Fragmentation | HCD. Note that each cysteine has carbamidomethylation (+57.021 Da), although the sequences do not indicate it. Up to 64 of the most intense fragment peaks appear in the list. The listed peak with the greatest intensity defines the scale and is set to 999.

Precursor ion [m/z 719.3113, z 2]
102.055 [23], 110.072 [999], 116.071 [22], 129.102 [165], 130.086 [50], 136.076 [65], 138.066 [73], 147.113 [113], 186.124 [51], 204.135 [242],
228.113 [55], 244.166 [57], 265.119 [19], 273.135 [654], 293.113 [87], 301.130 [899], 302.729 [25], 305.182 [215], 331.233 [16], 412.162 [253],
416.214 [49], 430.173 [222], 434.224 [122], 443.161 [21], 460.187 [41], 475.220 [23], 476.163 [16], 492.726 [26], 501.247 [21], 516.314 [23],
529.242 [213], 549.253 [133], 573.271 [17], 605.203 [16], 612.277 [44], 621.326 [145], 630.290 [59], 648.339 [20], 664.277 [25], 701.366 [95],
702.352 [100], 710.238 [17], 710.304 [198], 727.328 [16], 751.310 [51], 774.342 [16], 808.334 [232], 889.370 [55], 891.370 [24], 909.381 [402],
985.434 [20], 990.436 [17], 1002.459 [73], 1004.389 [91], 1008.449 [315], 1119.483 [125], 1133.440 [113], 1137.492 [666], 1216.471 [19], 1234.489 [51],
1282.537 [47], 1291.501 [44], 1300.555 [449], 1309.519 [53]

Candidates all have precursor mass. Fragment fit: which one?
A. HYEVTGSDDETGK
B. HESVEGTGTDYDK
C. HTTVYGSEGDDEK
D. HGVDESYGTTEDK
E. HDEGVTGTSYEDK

Answer: A

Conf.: 99%
Ions assigned:
110.072	imm(H)
301.130	b_2
1137.492	y_11
273.135	a_2
1300.555	y_12
909.381	y_9
1008.449	y_10
412.162	b_3-H2O
204.135	y_2
808.334	y_8
430.173	b_3
305.182	y_3
529.242	b_4
710.304	precursor-H2O++
129.102	y_1-H2O
549.253	y_5
1119.483	y_11-H2O
434.224	y_4
1133.440	b_10
147.113	y_1
1004.389	b_9
293.113	internal-YE
136.076	imm(Y)
630.290	b_5
889.370	b_8
1234.489	b_11
751.310	y_7
186.124	y_2-H2O
130.086	y_1-NH3
416.214	y_4-H2O
1282.537	y_12-H2O
1291.501	b_12
612.277	b_5-H2O
664.277	y_6
891.370	y_9-H2O
102.055	imm(E)
501.247	a_4
265.119	internal-YE-CO
1216.471	b_11-H2O
990.436	y_10-H2O
774.342	b_7